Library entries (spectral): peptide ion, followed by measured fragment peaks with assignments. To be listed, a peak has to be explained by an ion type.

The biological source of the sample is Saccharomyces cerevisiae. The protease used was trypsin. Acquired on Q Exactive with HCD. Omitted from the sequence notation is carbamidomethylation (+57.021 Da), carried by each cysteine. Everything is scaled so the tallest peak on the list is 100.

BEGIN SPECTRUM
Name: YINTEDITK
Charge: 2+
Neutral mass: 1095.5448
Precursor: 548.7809
Ion m/z | Rel. Int. | Annotation
84.082 | 4.5 | immonium K-NH3
86.097 | 36.3 | immonium L/I
129.103 | 3.5 | y1-H2O
130.086 | 2.8 | y1-NH3
136.076 | 82.9 | immonium Y
147.113 | 6.2 | y1
216.098 | 3.8 | int. NT
228.135 | 3.3 | int. IN
248.162 | 5.6 | y2
249.160 | 100.0 | a2
277.155 | 16.6 | b2
361.245 | 3.9 | y3
460.169 | 11.3 | int. NTED
476.272 | 5.2 | y4
605.314 | 4.5 | y5
706.362 | 11.4 | y6
802.393 | 6.8 | y7-H2O
803.382 | 11.4 | y7-NH3
820.405 | 74.3 | y7
933.485 | 8.3 | y8
END SPECTRUM
Certainty: 99%

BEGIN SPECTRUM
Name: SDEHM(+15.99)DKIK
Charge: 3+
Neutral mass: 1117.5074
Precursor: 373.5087
Ion m/z | Rel. Int. | Annotation
84.045 | 8.2 | immonium E-H2O
84.082 | 74.2 | immonium K-NH3
86.097 | 69.5 | immonium L/I
88.040 | 23.0 | immonium D
102.056 | 9.1 | immonium E
110.072 | 14.3 | immonium H
129.103 | 100.0 | y1-H2O
130.087 | 28.9 | y1-NH3
147.113 | 76.6 | y1
175.072 | 16.5 | a2
203.067 | 14.3 | b2
260.197 | 14.1 | y2
352.176 | 9.4 | prec-CH4SO³⁺
362.212 | 7.6 | y6-CH4SO²⁺
394.212 | 11.4 | y6²⁺
449.725 | 23.5 | y7-H2O²⁺
458.731 | 8.3 | y7²⁺
484.247 | 24.8 | y8-CH4SO²⁺
516.246 | 26.7 | y8²⁺
END SPECTRUM
Certainty: 99%

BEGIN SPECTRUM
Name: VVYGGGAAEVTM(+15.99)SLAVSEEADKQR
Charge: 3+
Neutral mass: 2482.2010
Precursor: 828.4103
Ion m/z | Rel. Int. | Annotation
171.149 | 99.5 | a2
175.119 | 11.6 | y1
199.144 | 62.8 | b2
431.271 | 14.8 | y3
762.365 | 36.5 | y22³⁺
790.885 | 28.0 | y14²⁺
840.418 | 47.8 | y15²⁺
904.941 | 40.1 | y16²⁺
908.456 | 14.0 | y17-CH4SO²⁺
940.458 | 53.2 | y17²⁺
962.460 | 42.8 | y8
975.980 | 11.4 | y18²⁺
976.485 | 19.0 | y18²⁺ iso1
1004.478 | 18.9 | y19²⁺
1033.004 | 26.6 | y20²⁺
1061.513 | 100.0 | y9
1132.566 | 27.9 | y10
1134.544 | 12.7 | y22-NH3²⁺
1143.040 | 87.6 | y22²⁺
1580.754 | 11.6 | y14
END SPECTRUM
Certainty: 99%

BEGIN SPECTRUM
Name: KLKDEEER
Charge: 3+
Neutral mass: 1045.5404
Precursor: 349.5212
Ion m/z | Rel. Int. | Annotation
84.045 | 11.8 | immonium E-H2O
84.082 | 100.0 | immonium K-NH3
86.097 | 23.9 | immonium L/I
88.040 | 5.3 | immonium D
102.056 | 8.5 | immonium E
175.119 | 9.1 | y1
242.187 | 4.5 | b2
304.162 | 13.9 | y2
343.515 | 4.3 | prec-H2O³⁺
343.846 | 81.5 | prec-NH3³⁺
394.674 | 4.5 | y6-NH3²⁺
403.189 | 17.3 | y6²⁺
433.203 | 8.9 | y3
450.725 | 5.7 | y7-H2O²⁺
459.730 | 25.9 | y7²⁺
562.245 | 6.7 | y4
677.275 | 27.6 | y5
END SPECTRUM
Certainty: 99%

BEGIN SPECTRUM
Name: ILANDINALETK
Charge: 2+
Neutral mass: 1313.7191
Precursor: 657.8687
Ion m/z | Rel. Int. | Annotation
129.103 | 7.3 | y1-H2O
147.113 | 8.2 | y1
157.134 | 6.5 | int. LA-CO
185.129 | 8.3 | int. LA
186.088 | 6.3 | int. AN
199.181 | 100.0 | a2
227.176 | 59.4 | b2
248.161 | 11.6 | y2
298.213 | 12.7 | b3
299.172 | 4.4 | int. LAN
301.116 | 6.2 | int. AND
359.193 | 5.7 | y3-H2O
377.204 | 8.5 | y3
414.198 | 7.8 | int. LAND
490.289 | 7.0 | y4
510.258 | 4.2 | b5-NH3
527.285 | 4.8 | b5
561.325 | 7.8 | y5
601.323 | 4.6 | y11²⁺
675.367 | 29.3 | y6
788.452 | 16.0 | y7
808.428 | 3.7 | b8-NH3
903.477 | 18.8 | y8
1017.520 | 30.4 | y9
1071.536 | 8.8 | y10-NH3
1088.560 | 88.1 | y10
1201.644 | 9.6 | y11
END SPECTRUM
Certainty: 99%